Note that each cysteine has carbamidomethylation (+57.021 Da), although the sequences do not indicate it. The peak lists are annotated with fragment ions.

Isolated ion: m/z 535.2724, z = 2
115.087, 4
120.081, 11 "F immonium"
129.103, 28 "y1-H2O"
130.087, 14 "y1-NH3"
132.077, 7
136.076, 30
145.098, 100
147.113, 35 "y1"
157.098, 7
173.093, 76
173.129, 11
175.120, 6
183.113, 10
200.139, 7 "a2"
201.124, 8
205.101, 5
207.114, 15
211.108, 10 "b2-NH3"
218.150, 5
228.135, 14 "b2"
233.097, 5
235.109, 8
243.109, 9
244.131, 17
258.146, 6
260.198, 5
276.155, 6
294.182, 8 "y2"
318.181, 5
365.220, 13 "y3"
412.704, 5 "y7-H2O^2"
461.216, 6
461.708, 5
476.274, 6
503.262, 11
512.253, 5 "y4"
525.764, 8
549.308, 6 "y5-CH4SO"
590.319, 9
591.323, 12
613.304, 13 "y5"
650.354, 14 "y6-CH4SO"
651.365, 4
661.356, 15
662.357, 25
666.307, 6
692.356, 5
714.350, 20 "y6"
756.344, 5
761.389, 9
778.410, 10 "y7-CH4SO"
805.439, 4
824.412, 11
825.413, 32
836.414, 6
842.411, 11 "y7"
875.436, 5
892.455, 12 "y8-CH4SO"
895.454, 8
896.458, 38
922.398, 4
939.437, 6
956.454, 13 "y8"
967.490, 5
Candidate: INQTTM(ox)AFK
ID confidence: almost certain
Next best: none
Chemical formula: C46H76N12O15S
Calculated monoisotopic mass: 1068.5274 Da
Error: +2.7 ppm
Share of listed intensity explained: 30%
Species: Bombyx mori
Measured neutral mass: 1068.530 Da
Residues the ladder does not order: none
Likely also present: TAAYANSIEK, 2+, precursor 534.27. Ions: b2 (173.093) | b3 (244.131) | y2 (276.155) | y4 (476.274) | y5 (590.319) | y6 (661.356) | y7 (824.412) | y8 (895.454)

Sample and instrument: The sample derives from Bombyx mori. Sample conditions: material: whole animal; time: pupa, day 3 post-pupation; stage: pupa. The digestion used trypsin. Fragmentation by HCD; spectra measured on Orbitrap Exploris 480.